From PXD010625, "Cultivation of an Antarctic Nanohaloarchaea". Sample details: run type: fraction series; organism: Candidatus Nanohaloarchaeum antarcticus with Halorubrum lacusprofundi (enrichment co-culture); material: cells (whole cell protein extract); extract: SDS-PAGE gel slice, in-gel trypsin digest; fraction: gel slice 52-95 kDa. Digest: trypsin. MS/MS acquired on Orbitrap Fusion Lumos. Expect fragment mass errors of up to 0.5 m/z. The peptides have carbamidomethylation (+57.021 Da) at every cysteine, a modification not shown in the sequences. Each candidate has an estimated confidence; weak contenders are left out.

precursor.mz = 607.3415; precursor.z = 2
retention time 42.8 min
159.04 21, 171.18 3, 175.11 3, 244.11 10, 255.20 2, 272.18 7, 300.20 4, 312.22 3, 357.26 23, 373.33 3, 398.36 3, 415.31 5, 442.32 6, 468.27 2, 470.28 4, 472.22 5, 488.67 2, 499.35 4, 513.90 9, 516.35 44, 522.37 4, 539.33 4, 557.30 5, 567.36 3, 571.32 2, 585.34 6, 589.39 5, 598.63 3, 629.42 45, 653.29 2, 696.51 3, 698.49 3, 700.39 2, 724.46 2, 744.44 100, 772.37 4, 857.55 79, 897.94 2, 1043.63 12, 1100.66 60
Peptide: IGWLDLPMLR - confident
PTMs: none; Chemical formula: C57H92N14O13S; Calculated mass: 1212.6689 Da; Mass error: -0.4 ppm; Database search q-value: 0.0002; Order taken from the database: P7-L9
Peaks accounted for:
159.04 21 W immonium, 171.18 3 b2, 175.11 3 y1, 244.11 10 n/a, 255.20 2 n/a, 272.18 7 n/a, 300.20 4 n/a, 312.22 3 n/a, 357.26 23 b3, 373.33 3 n/a, 398.36 3 n/a, 415.31 5 n/a, 442.32 6 a4, 468.27 2 n/a, 470.28 4 b4, 472.22 5 n/a, 488.67 2 n/a, 499.35 4 y4-17, 513.90 9 n/a, 516.35 44 y4, 522.37 4 y8^2, 539.33 4 n/a, 557.30 5 n/a, 567.36 3 b5-18, 571.32 2 n/a, 585.34 6 b5, 589.39 5 n/a, 598.63 3 n/a, 629.42 45 y5, 653.29 2 n/a, 696.51 3 n/a, 698.49 3 b6, 700.39 2 n/a, 724.46 2 n/a, 744.44 100 y6, 772.37 4 n/a, 857.55 79 y7, 897.94 2 n/a, 1043.63 12 y8, 1100.66 60 y9